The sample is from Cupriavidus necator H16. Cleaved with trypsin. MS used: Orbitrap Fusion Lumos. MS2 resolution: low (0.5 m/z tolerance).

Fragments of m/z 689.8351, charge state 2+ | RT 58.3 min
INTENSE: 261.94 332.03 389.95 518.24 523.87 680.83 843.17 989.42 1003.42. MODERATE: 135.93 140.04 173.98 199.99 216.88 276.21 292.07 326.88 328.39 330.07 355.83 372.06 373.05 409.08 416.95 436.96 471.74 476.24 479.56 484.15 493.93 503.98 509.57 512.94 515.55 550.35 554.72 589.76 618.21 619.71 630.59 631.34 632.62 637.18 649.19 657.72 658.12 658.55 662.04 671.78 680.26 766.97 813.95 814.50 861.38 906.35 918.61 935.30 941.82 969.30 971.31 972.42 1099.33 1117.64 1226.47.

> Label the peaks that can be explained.
276.21 → y2
631.34 → y5
989.42 → y8
1117.64 → y9
261.94 → b2
389.95 → b3
372.06 → b3-H2O
373.05 → b3-NH3
843.17 → b7-H2O
518.24 → y4 or b4
861.38 → y7 or b7
680.83 → prec-H2O²⁺

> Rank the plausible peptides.
M[+15.9949]NQQETILETR
Chance of being right: 99%